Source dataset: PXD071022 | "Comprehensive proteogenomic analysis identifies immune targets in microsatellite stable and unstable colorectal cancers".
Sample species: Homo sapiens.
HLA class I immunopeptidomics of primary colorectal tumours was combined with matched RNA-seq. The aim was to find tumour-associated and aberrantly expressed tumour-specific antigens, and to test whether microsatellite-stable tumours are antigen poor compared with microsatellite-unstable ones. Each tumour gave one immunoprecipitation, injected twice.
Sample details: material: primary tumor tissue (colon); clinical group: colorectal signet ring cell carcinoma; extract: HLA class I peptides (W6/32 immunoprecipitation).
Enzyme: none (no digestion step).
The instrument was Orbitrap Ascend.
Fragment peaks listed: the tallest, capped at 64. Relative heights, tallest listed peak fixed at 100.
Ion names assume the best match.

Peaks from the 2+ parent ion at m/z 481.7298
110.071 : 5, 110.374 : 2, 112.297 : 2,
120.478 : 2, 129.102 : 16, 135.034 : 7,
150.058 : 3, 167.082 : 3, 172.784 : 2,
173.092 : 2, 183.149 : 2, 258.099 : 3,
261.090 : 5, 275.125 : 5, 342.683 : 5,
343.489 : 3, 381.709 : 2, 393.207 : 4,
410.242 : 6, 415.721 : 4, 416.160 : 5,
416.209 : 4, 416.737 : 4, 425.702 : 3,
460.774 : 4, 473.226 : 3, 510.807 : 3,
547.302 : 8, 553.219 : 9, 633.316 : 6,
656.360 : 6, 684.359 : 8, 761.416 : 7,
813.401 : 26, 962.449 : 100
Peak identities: 110.071 = imm. H; 150.058 = y1; 261.090 = y2-H2O; 342.683 = b6++; 410.242 = b4; 416.160 = y3; 547.302 = b5; 553.219 = y4; 656.360 = a6; 684.359 = b6; 813.401 = b7; 962.449 = precursor
Leading candidate: (pyro)-QGKIHHEM
Certainty: very high
Formula: C41H63N13O12S | Monoisotopic mass: 961.4440 Da | Precursor mass error: +1.1 ppm | Protein: Mediator of RNA polymerase II transcription subunit 4 (MED4, Q9NPJ6) | Protein positions: 86-93 | Residues whose order the peaks leave open: Q1-I4